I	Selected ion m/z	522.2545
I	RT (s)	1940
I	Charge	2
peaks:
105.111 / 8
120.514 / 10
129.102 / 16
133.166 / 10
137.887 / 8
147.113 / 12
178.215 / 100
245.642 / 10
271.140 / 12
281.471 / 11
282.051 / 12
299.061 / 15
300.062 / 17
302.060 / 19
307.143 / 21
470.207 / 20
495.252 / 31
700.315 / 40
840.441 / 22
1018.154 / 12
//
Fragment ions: 147.113: y1, 307.143: y2, 470.207: y3, 700.315: y5, 129.102: y1-H2O
Match: TK(+114.04)MVYC(+57.02)K
Chance of being right: 99%
PTMs: a diglycine remnant of ubiquitin on K2 and carbamidomethylation on C6
Calculated mass: 1042.4940 Da
Intensity explained: 27%
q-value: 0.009
Protein: Eukaryotic translation initiation factor 3 subunit M (EIF3M, Q7L2H7)
Position in protein: 318-324
Order not fixed by the main ion series: T1-K2, M3-V4

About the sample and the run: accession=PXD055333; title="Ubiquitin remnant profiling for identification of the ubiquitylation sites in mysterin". The specimen is from Homo sapiens. Sample conditions: strain: HEK293T; material: cells; extract: K-ε-GG ubiquitin remnant peptide enrichment. The proteins had been digested by trypsin. How were the spectra acquired? On Orbitrap Fusion Lumos, using HCD.